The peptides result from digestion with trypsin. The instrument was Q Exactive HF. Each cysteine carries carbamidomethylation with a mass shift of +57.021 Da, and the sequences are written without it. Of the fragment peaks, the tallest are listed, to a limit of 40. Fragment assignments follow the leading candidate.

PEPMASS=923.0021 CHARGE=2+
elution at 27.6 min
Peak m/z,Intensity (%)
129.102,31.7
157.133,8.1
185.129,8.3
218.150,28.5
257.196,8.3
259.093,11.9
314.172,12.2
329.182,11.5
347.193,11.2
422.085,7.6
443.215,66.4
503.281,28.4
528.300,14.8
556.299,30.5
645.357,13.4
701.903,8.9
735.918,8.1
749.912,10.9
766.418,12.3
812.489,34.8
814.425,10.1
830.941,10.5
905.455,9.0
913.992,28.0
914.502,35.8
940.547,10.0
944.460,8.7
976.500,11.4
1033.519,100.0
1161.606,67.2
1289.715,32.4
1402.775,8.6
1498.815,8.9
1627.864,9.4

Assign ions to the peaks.
y2 218.150, y3 347.193, y5 503.281, y9 905.455, y10 976.500, y11 1033.519, y12 1161.606, y13 1289.715, y13^2+ 645.357, y14 1402.775, y14^2+ 701.903, y15^2+ 766.418, y16^2+ 830.941, b2 185.129, b3 314.172, b4 443.215, b5 556.299, b7 812.489, b9 940.547, b15 1498.815, b15^2+ 749.912, b16 1627.864, b16^2+ 814.425, y1-H2O 129.102, y3-H2O 329.182, a2 157.133, a5 528.300, precursor-H2O^2+ 913.992, precursor-NH3^2+ 914.502, internal KK 257.196, internal EE 259.093

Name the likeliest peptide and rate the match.
- LAEEIKKGASSVEGVEAK, firm, 99%